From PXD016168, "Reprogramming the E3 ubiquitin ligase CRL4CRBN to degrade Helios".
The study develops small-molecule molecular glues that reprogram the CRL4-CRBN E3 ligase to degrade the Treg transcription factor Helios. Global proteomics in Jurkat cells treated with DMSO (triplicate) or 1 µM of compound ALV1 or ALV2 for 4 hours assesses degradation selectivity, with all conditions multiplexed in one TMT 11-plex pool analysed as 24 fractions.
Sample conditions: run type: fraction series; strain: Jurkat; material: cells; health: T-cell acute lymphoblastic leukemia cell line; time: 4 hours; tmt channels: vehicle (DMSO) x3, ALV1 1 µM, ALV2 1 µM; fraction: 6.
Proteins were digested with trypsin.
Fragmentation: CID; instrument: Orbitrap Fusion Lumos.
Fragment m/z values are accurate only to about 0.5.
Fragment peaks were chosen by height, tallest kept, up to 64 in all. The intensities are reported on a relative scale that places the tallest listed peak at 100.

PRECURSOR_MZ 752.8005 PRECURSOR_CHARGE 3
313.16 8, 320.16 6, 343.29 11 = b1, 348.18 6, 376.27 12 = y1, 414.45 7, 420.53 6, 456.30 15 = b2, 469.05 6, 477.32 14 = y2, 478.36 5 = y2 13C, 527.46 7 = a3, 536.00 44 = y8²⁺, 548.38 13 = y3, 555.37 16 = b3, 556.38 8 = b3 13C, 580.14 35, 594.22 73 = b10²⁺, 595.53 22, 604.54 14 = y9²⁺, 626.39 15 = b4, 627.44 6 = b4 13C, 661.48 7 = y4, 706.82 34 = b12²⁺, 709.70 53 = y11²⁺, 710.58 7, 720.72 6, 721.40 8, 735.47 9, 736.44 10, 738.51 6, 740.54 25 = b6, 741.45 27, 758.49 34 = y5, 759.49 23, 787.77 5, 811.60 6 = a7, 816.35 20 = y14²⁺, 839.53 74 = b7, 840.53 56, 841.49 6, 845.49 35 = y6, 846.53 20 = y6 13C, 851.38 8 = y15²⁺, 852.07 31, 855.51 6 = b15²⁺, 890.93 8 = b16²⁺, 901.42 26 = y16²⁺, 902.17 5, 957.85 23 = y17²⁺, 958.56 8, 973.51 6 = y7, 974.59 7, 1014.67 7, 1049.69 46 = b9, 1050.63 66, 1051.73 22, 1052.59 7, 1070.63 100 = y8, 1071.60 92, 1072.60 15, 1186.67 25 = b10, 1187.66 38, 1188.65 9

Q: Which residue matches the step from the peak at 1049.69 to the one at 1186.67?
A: Taking the difference yields 136.98, in agreement with histidine (H), residue mass 137.06.

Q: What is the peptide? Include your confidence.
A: (tmt)-LLVAGGVPLHPQSPLATK(tmt) (99%)